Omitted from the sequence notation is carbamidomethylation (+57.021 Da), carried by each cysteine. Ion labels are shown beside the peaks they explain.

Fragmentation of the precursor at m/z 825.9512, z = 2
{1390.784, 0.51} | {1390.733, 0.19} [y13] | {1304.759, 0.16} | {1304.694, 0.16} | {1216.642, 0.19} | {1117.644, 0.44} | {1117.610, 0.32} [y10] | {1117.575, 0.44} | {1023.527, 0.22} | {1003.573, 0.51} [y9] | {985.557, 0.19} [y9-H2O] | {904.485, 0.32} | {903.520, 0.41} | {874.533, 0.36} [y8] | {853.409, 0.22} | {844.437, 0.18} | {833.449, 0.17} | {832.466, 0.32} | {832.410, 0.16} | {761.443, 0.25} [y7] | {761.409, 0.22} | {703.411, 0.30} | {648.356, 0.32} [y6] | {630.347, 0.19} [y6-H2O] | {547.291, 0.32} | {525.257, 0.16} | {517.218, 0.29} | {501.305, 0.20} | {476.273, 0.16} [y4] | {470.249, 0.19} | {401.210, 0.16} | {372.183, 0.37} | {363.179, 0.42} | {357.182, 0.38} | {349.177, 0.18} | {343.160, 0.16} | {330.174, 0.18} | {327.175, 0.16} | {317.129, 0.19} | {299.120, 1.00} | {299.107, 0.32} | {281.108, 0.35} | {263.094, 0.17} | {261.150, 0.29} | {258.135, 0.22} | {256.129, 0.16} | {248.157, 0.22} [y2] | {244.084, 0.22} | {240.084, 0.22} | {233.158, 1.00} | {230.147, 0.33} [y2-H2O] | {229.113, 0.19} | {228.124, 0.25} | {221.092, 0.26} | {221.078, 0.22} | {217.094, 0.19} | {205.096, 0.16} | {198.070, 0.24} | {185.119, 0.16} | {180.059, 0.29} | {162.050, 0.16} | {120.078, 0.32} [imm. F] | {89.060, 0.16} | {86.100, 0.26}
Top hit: LFSSVNEIITAIDTK
Conf.: confident
Runners-up: none in contention
Mods: none
Calculated monoisotopic mass: 1649.8876 Da
Precursor mass error: +0.1 ppm
Share of listed intensity explained: 19%
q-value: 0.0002
Taxon: Helicobacter pylori
Neutral mass: 1649.888 Da
Stretches of unproven order: L1-F2, S3-V5, T10-A11, I12-D13, T14-K15

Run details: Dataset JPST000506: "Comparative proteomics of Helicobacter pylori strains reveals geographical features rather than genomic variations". Sample conditions: organism: Helicobacter pylori. Cleavage enzyme: trypsin.